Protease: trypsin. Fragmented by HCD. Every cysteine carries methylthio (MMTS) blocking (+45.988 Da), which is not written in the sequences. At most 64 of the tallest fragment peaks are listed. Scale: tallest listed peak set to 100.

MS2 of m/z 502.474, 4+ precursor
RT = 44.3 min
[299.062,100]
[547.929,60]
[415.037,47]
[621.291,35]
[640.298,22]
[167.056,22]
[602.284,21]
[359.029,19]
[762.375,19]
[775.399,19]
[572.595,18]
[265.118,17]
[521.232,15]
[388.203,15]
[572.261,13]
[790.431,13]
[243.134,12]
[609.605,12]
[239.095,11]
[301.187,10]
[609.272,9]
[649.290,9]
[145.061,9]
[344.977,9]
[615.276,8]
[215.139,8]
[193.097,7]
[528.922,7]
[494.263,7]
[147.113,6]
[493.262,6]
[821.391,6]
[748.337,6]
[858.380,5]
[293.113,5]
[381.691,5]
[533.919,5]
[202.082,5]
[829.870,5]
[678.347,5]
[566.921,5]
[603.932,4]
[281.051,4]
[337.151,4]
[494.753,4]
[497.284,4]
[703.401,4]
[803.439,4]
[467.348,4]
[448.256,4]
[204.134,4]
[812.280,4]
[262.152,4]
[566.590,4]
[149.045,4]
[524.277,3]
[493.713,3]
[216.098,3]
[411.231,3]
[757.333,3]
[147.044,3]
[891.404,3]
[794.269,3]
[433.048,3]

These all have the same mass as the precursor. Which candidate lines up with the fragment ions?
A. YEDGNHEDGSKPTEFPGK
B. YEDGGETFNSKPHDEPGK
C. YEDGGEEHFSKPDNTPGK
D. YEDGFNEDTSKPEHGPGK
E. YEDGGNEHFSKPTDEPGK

Choice A (YEDGNHEDGSKPTEFPGK). Matched b and y fragment ions: 12 for A, 7 for B, 7 for C, 7 for D and 7 for E.

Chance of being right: 0.99
Explained peaks: 147.113 y1, 204.134 y2, 265.118 a2, 293.113 b2, 301.187 y3, 388.203 y7^2, 448.256 y4, 524.277 y10^2, 533.919 y15^3, 572.261 y16^3, 572.595 y16^3 isotope, 615.276 y17^3, 678.347 y6, 775.399 y7